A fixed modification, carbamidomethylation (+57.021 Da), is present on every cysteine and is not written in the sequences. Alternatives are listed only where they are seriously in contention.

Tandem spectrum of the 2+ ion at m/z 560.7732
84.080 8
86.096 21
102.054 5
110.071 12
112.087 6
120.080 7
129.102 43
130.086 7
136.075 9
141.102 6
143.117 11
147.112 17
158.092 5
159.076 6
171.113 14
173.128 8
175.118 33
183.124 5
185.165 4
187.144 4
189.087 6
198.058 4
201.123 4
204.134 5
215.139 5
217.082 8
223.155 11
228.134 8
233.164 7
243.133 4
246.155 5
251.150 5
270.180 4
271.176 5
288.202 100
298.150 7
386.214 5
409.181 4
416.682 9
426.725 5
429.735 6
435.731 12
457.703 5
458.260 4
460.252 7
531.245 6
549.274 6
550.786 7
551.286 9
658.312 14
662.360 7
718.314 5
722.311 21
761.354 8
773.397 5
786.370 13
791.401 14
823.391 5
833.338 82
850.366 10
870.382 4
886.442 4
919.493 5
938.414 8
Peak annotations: y1 = 175.12 | y2 = 288.20 | y6 = 823.39 | y7 = 938.41 | b1 = 183.12 | b2 = 298.15 | b5 = 718.31 | b6 = 833.34 | y1-NH3 = 158.09 | y2-NH3 = 271.18 | b3-NH3 = 409.18 | Imm-L/I = 86.10 | Imm-E = 102.05 | Imm-R-NH3 = 112.09 | Imm-Y = 136.08
Proposed sequence: [Delta:H(2)C(2)]-RDQYEDLR
Confidence: 0.80
Precursor neutral mass: 1119.532 Da

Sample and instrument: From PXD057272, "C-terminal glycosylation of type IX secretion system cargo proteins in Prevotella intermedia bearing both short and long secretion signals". In terms of species, the sample is from Prevotella intermedia ATCC 25611 = DSM 20706. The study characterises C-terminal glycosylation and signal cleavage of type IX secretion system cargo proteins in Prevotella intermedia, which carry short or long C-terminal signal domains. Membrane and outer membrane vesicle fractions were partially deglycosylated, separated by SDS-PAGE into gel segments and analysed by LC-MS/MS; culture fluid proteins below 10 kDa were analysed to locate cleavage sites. Anaerobic culture 24 h; membrane, vesicle and culture fluid fractions; partial TFMS deglycosylation; SDS-PAGE into 12 gel segments, in-gel trypsin digestion; nanoLC-MS/MS on Orbitrap Fusion Lumos with FAIMS (-25/-45 V), HCD and targeted CID. The sample: strain: ATCC 25611; medium: brain-heart infusion and tryptic soy broth with hemin, vitamin K and cysteine; time: 24 h growth. The enzyme used for digestion was trypsin. Instrument of acquisition: Orbitrap Fusion Lumos.